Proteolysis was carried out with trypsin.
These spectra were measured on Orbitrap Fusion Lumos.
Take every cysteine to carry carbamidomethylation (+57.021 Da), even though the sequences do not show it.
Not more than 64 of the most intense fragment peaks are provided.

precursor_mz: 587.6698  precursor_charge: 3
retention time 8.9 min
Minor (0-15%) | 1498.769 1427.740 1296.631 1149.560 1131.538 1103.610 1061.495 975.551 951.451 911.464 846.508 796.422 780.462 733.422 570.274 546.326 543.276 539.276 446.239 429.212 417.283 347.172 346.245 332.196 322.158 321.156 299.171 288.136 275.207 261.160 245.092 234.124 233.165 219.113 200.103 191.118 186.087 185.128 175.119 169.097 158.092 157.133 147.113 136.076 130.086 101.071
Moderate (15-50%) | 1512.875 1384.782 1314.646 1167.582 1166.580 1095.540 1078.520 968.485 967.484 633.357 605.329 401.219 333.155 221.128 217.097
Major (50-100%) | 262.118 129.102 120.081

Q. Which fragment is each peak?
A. y1 at 147.113 | y5 at 605.329 | y6 at 733.422 | y7 at 846.508 | y8 at 975.551 | y9 at 1103.610 | y12 at 1384.782 | y13 at 1512.875 | y1-H2O at 129.102 | y1-NH3 at 130.086 | a2 at 221.128 | imm Q at 101.071 | imm F at 120.081 | imm Y at 136.076

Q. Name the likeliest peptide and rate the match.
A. TFKPAIQELKPPTYK
Confidence: 0.99

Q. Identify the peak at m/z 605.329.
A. The peak at m/z 605.329 comes from y5, that is, the last 5 residues (PPTYK), charge 1+.

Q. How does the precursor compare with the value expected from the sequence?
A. From the calculated m/z, 587.6697, an error of +0.2 ppm follows.